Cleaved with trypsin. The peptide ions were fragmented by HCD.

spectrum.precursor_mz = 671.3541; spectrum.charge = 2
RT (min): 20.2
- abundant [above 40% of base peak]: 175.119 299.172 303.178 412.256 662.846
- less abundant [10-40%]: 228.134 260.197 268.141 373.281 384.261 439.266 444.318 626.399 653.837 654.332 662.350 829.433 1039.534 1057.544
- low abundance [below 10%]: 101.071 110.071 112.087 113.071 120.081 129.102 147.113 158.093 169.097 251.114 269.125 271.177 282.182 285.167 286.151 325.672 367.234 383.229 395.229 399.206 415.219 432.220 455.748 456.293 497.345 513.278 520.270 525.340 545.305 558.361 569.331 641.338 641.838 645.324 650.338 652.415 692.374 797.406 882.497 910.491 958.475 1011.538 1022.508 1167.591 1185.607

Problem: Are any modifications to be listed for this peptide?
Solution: No, there is none to report.

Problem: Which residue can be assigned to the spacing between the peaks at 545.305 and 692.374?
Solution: gap=147.069; residue=phenylalanine (F); residue mass=147.068

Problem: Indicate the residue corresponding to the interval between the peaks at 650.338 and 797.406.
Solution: Observed difference: 147.068. Matching residue: phenylalanine (F). Residue mass: 147.068.

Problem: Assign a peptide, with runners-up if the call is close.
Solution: QRVEHFLEQR
Certainty: 99%

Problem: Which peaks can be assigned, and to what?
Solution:
662.846	p-NH3++
303.178	y2+
175.119	y1+
662.350	p-H2O++
1039.534	b8+
1057.544	y8+
829.433	y6+
268.141	b2-NH3+
692.374	y5+
650.338	b5+
513.278	b4+
285.167	b2+
958.475	y7+
286.151	y2-NH3+
1011.538	a8+
520.270	b8++
545.305	y4+
325.672	b5++
1167.591	b9+
797.406	b6+
910.491	b7+
399.206	b6++
432.220	y3+
110.071	imm(H)
158.093	y1-NH3+
101.071	a1+
120.081	imm(F)
415.219	y6++
112.087	imm(R-NH3)
455.748	b7++
882.497	a7+
1022.508	b8-NH3+

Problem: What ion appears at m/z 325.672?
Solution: The signal at m/z 325.672 corresponds to b5++, namely the first 5 residues (QRVEH), charge 2+.

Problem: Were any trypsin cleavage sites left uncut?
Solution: Missed cleavages: 1; C-terminal to R2.

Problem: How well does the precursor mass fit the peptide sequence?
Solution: Error -1.0 ppm vs. calculated m/z 671.3547.

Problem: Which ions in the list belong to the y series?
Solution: y1, y2, y3, y4, y5, y6, y7 and y8.